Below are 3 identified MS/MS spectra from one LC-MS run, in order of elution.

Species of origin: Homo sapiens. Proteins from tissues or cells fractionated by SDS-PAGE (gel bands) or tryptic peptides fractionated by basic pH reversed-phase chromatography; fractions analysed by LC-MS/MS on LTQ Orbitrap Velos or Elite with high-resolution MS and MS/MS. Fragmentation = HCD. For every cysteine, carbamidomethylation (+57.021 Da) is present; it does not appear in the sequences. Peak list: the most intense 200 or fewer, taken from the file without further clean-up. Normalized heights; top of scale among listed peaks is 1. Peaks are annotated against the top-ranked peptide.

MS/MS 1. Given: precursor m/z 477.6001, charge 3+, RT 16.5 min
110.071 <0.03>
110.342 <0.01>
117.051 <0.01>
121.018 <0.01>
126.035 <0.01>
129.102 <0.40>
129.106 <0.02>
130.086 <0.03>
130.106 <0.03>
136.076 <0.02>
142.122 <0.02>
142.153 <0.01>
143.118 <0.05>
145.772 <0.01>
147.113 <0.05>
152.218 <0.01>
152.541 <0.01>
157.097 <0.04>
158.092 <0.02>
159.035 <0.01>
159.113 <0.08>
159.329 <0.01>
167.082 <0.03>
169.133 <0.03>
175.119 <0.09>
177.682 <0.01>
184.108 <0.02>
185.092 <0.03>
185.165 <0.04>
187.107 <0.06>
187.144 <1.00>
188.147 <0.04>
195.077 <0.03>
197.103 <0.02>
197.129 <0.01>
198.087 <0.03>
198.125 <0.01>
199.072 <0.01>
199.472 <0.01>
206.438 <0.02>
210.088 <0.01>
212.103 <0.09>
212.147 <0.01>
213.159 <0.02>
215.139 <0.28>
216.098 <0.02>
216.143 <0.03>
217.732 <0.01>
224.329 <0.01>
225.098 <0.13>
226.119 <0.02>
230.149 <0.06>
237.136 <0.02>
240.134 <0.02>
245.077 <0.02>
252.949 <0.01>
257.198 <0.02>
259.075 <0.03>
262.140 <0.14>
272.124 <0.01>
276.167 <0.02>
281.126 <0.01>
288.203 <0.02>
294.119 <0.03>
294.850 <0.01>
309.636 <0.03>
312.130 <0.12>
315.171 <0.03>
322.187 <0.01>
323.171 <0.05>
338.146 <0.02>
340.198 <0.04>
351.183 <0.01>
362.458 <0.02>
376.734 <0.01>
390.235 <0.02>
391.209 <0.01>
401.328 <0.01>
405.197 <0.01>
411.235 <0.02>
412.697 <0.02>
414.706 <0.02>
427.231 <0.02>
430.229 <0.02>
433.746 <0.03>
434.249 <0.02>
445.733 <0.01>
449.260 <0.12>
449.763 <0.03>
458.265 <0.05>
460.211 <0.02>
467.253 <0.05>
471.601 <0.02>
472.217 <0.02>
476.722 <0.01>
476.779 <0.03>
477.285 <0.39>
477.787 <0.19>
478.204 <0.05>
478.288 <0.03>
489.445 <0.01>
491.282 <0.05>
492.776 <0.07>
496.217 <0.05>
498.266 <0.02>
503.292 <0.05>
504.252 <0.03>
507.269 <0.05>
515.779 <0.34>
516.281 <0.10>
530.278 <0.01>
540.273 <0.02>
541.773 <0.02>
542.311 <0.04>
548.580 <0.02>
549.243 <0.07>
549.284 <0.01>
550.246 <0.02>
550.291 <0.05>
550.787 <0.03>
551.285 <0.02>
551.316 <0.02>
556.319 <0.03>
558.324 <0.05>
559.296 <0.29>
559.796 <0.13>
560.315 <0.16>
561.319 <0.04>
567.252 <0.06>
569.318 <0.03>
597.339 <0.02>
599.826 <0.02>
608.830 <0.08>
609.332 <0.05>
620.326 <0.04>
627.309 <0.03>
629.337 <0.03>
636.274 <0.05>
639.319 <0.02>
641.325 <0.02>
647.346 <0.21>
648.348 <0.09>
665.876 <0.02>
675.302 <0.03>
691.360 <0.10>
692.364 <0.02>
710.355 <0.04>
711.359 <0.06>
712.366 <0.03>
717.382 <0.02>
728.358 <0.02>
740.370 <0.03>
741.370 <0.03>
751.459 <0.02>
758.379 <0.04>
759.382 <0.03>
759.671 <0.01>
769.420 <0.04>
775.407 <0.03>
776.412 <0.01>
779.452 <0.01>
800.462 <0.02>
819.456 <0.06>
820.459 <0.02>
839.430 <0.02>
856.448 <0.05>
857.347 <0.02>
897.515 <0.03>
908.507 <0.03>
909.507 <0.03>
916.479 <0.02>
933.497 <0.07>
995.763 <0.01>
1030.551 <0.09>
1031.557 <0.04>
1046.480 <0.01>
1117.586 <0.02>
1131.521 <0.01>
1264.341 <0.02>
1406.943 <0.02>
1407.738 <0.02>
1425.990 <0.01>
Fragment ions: a2 187.144, y9++ 515.779, y10++ 559.296, b2 215.139, y2 262.140, y10++ isotope 559.796, y9++ isotope 516.281, y6 691.360, y9 1030.551, int(PN) 212.103, y11++ 608.830, y8 933.497, y7 819.456, int(TK) 230.149, y3-NH3++ 187.107, y11++ isotope 609.332, y8++ 467.253, y10-H2O++ 550.291, y4 491.282, y9-NH3++ 507.269, y5 620.326, int(LV-CO) 185.165, int(PNK) 340.198, y9 isotope 1031.557, a2 isotope 188.147, int(SP-CO) 157.097, b2 isotope 216.143, y10-H2O++ isotope 550.787, int(SP-H2O) 167.082, int(SP) 185.092, y10 1117.586, int(PNKA) 411.235, int(SPNK) 427.231, y10-H2O++ 2nd isotope 551.285, int(KAET) 430.229, y3 390.235, int(KK) 257.198, prec-H2O+++ 471.601, y6 isotope 692.364, y8-NH3 916.479, int(PNKAET) 641.325, int(PN-CO) 184.108, y7 isotope 820.459, int(PNKAE) 540.273, int(LV) 213.159, y4-H2O++ 237.136, y11-H2O++ 599.826, b2-H2O 197.129
Hits:
1. TLVSPNKAETKKD: high, 99%
Calculated monoisotopic mass: 1429.7777 Da
Error: +0.6 ppm
Cleavages seen: 10 of 12

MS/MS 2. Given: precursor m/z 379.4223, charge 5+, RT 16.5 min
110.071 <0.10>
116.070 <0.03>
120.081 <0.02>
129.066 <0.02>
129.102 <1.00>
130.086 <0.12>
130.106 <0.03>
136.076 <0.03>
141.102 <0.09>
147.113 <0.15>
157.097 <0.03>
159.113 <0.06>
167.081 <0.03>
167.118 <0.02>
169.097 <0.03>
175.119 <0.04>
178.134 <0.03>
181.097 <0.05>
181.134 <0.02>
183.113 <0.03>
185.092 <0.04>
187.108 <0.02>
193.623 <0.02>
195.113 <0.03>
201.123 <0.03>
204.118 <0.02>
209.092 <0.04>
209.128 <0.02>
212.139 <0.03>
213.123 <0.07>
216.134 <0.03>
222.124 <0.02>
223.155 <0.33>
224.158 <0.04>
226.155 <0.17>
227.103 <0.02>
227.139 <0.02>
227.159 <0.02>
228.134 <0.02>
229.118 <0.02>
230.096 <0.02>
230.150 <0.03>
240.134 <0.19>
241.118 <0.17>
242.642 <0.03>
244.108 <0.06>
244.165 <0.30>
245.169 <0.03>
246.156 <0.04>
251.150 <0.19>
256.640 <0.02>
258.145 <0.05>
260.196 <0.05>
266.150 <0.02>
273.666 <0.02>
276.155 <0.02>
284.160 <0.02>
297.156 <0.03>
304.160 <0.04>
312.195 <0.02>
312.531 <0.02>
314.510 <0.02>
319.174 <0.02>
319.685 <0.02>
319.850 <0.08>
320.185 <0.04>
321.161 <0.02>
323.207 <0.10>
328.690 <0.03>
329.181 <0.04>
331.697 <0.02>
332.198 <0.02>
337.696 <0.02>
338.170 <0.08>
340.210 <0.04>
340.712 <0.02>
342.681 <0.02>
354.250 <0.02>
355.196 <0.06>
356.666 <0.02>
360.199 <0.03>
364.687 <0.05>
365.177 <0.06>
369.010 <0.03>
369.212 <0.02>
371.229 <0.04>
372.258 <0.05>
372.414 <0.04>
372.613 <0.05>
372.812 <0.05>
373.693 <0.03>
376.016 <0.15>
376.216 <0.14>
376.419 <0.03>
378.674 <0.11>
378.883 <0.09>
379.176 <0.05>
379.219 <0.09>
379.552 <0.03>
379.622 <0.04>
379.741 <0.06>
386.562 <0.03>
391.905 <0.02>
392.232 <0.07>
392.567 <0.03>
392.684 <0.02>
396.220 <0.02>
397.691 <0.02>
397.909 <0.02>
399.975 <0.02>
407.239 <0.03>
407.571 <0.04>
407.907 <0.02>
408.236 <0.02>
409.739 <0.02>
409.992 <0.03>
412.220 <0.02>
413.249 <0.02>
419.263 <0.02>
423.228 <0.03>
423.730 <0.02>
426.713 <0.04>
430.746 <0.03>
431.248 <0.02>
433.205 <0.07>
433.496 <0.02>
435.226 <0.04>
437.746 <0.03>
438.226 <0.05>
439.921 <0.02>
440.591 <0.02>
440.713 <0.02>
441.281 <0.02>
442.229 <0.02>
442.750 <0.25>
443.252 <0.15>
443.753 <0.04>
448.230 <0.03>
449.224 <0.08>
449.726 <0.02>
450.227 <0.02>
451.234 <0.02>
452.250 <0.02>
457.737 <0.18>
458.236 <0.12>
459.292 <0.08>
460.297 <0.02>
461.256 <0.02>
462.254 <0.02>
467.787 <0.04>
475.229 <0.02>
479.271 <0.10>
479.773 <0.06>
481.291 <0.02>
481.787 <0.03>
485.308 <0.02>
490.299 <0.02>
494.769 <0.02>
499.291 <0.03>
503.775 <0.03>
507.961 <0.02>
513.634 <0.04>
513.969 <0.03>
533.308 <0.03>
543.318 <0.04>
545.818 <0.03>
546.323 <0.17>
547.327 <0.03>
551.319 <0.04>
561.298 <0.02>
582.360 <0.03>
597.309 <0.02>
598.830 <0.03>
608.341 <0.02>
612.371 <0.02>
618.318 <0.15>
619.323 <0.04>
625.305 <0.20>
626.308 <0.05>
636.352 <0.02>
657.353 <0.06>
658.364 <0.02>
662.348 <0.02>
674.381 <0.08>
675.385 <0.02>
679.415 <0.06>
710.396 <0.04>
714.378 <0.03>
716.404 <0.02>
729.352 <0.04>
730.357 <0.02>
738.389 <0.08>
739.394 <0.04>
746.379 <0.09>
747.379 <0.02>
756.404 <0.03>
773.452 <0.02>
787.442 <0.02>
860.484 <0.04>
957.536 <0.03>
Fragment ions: y1-H2O 129.102, y2 244.165, b2-H2O 240.134, y5 546.323, b2-NH3 241.118, y2-H2O 226.155, prec-NH3^5 376.016, y1 147.113, prec-NH3^5 isotope 376.216, y1-NH3 130.086, y9++ 479.271, int(PPK) 323.207, b3-NH3 338.170, y6 674.381, y9+++ 319.850, y4 459.292, b6 679.415, b3 355.196, y6-NH3 657.353, y9++ isotope 479.773, y3 372.258, b2 258.145, y9+++ isotope 320.185, b4-NH3 435.226, int(PPKVE) 551.319, y6-NH3++ 329.181, y8 860.484, b6++ 340.210, y10++ 543.318, b11+++ isotope 407.571, y14+++ 513.634, y9 957.536, y14+++ isotope 513.969, b3-H2O++ 169.097, y6-H2O++ 328.690, y1-H2O isotope 130.106, b11+++ 407.239, y2 isotope 245.169, y5 isotope 547.327, y11-H2O++ 598.830, y4++ 230.150, int(PKVEK) 582.360, prec-NH3^5 2nd isotope 376.419, y8++ 430.746, b6++ isotope 340.712, y7 773.452, b7-NH3++ 396.220, y6++ 337.696, b4 452.250, y5++ 273.666, int(EKPS) 442.229, y2-H2O isotope 227.159, y8++ isotope 431.248, int(KVEK) 485.308, b11+++ 2nd isotope 407.907, b6-NH3++ 331.697, int(PSVQ) 412.220, y4 isotope 460.297, int(PSV-H2O) 266.150, y6 isotope 675.385, y3-H2O 354.250, y4-H2O 441.281, int(PSV) 284.160
Hits:
1. KEPPKVEKPSVQSSKPK: high, 98%
Calculated monoisotopic mass: 1892.0731 Da
Error: +1.1 ppm
Cleavages seen: 14 of 16

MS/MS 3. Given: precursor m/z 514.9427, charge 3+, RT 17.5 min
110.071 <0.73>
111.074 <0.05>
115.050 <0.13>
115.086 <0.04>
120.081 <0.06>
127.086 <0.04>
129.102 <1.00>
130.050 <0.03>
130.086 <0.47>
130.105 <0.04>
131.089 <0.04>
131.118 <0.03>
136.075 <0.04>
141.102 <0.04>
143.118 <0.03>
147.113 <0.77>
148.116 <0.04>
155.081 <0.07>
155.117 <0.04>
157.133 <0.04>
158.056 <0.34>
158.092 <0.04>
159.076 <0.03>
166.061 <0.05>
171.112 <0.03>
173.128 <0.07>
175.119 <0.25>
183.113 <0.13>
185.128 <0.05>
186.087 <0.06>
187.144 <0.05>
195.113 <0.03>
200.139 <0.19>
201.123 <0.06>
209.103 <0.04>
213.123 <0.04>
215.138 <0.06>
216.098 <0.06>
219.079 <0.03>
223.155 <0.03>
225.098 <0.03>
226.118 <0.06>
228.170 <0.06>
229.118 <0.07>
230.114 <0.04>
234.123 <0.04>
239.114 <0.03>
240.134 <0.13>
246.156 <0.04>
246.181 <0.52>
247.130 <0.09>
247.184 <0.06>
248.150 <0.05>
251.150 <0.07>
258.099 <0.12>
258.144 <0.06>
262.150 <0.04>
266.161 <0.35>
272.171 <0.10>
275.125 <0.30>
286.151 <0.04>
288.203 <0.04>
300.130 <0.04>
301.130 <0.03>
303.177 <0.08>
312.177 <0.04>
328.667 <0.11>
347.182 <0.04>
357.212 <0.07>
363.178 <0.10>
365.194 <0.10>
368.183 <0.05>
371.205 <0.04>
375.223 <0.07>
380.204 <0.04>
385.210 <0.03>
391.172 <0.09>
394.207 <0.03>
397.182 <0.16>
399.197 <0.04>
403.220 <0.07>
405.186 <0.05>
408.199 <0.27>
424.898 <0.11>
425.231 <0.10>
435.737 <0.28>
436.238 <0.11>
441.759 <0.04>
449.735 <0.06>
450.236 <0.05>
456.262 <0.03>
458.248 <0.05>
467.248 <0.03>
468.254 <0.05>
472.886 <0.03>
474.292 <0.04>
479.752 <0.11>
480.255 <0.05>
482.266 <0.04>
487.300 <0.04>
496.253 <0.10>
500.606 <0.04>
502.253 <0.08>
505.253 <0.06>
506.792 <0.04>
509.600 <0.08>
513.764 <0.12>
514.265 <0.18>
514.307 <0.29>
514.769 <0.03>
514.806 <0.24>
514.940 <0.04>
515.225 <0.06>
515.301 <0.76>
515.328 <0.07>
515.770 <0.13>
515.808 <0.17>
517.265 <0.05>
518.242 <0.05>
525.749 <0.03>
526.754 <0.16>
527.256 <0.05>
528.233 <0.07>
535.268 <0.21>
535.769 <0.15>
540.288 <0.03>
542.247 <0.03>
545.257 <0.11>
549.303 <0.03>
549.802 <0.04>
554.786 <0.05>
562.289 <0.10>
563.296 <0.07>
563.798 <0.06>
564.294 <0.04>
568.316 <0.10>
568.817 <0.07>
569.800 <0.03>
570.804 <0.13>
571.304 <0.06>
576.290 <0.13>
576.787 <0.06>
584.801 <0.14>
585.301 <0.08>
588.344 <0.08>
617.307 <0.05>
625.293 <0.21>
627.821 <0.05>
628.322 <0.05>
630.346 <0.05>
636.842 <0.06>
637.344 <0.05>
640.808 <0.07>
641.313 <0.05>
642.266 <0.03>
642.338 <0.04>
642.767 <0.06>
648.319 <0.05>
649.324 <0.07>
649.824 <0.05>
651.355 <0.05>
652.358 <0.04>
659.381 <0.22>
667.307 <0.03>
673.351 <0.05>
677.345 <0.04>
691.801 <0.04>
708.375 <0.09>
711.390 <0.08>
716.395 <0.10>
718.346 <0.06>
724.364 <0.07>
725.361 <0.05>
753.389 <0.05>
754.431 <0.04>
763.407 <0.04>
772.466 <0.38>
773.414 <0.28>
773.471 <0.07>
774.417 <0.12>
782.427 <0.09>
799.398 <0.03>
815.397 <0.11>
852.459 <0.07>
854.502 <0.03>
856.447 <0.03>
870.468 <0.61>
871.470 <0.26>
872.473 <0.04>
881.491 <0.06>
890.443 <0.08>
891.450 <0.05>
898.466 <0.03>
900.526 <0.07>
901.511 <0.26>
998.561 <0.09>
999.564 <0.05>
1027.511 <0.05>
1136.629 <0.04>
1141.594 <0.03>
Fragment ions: y1-H2O 129.102, y1 147.113, immonium H 110.071, y9 870.468, y2 246.181, y1-NH3 130.086, int(HK) 266.161, b1 158.056, int(HH) 275.125, y8 773.414, y9++ 435.737, b3 408.199, y9 isotope 871.470, b10++ 535.268, int(PGGGQ) 397.182, b10-NH3++ 526.754, b10++ isotope 535.769, b11++ 584.801, int(GG) 115.050, b11-NH3++ 576.290, y8 isotope 774.417, y12+++ 424.898, b4 545.257, y9++ isotope 436.238, b5-NH3++ 328.667, y7 716.395, int(PGGGQV) 496.253, y11++ 568.316, y12+++ isotope 425.231, int(HH-CO) 247.130, y10 998.561, b3-NH3 391.172, b11++ isotope 585.301, int(HHK) 403.220, b4-NH3 528.233, b12++ 649.324, int(PG) 155.081, y11++ isotope 568.817, int(IH) 251.150, b12-NH3++ 640.808, y9-H2O 852.459, y3 375.223, int(VE) 229.118, y3-H2O 357.212, y2-H2O 228.170, y12++ 636.842, int(GQ) 186.087, y2 isotope 247.184, int(VE-CO) 201.123, b11-NH3++ isotope 576.787, b12++ isotope 649.824, a4 517.265, b12-NH3++ isotope 641.313, b10-NH3++ isotope 527.256, y10 isotope 999.564, b5 673.351, y12++ isotope 637.344, immonium H isotope 111.074, int(GQ-CO) 158.092, y9 2nd isotope 872.473, int(PG-CO) 127.086, prec+++ 514.940, y1-H2O isotope 130.105, y4 474.292, a3 380.204, y1 isotope 148.116, int(GGGQ) 300.130, y1-NH3 isotope 131.089, int(IH-CO) 223.155
Hits:
1. [+43.0058]-NIHHKPGGGQVEVK: high, 99%
Calculated monoisotopic mass: 1541.8063 Da
Error: -0.0 ppm
Cleavages seen: 11 of 13